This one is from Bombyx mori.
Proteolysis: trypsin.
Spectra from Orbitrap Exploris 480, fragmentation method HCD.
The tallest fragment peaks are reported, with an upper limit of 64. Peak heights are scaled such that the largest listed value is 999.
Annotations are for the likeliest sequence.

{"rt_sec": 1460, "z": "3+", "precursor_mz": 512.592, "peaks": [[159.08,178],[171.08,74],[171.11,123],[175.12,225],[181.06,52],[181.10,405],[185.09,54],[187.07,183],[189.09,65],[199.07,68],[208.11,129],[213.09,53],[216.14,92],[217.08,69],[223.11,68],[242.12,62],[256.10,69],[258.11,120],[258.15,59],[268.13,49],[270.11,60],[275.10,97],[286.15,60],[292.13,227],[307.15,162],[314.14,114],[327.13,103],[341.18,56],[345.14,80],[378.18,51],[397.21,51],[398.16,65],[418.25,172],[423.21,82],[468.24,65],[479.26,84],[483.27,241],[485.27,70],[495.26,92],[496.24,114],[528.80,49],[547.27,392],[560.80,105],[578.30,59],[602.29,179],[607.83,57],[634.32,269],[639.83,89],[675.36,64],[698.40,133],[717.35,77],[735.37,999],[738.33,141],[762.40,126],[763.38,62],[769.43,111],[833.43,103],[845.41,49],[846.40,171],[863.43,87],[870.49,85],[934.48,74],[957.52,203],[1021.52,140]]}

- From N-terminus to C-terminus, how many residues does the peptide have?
  15 amino acid residues.

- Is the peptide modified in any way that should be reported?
  Yes, it is modified: oxidation on M14.

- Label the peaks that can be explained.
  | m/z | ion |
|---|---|
| 547.27 | y4 |
| 483.27 | y4-CH4SO |
| 175.12 | y1 |
| 957.52 | y9-CH4SO |
| 1021.52 | y9 |
| 698.40 | y6-CH4SO |
| 762.40 | y6 |
| 258.11 | b3 |
| 769.43 | y7-CH4SO |
| 560.80 | y10²⁺ |
| 833.43 | y7 |
| 327.13 | b4-H2O |
| 639.83 | y12²⁺ |
| 870.49 | y8-CH4SO |
| 345.14 | b4 |
| 934.48 | y8 |
| 398.16 | b5-H2O |
| 675.36 | y5 |
| 258.15 | internal SAV |
| 607.83 | y12-CH4SO²⁺ |
| 528.80 | y10-CH4SO²⁺ |

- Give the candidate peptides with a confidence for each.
    AGESAVSTASKPQM[Oxidation]R, probability 99%

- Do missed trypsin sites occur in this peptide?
  None.